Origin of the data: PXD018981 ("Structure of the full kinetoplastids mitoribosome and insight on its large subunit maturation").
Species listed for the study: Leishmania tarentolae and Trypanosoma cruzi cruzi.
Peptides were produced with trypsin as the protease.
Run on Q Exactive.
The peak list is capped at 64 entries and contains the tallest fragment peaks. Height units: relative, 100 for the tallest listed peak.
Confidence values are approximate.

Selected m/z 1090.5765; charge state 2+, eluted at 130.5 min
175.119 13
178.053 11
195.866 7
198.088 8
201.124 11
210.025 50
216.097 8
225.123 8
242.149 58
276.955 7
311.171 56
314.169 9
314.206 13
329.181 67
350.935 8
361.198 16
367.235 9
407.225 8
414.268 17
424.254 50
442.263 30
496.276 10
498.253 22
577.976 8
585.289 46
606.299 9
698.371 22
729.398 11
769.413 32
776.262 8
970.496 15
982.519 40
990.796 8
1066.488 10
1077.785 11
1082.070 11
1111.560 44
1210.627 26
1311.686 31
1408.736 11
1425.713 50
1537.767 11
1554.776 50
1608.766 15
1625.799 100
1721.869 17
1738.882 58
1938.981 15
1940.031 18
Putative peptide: IQSIIAENTVENVALSHWR, very high
Theoretical neutral mass: 2179.1386 Da | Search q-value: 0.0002 | Observed mass: 2179.138 Da
Annotation: 175.119 -> y1, 361.198 -> y2, 498.253 -> y3, 585.289 -> y4, 698.371 -> y5, 769.413 -> y6, 982.519 -> y8, 1111.560 -> y9, 1210.627 -> y10, 1311.686 -> y11, 1425.713 -> y12, 1554.776 -> y13, 1625.799 -> y14, 1738.882 -> y15, 1938.981 -> y17, 242.149 -> b2, 329.181 -> b3, 442.263 -> b4, 1608.766 -> y14-NH3, 1721.869 -> y15-NH3, 225.123 -> b2-NH3, 311.171 -> b3-H2O, 424.254 -> b4-H2O, 414.268 -> a4, 1082.070 -> precursor-NH3^2+, 198.088 -> int QS-H2O, 201.124 -> int SI, 216.097 -> int QS, 314.169 -> int IAE, 314.206 -> int SII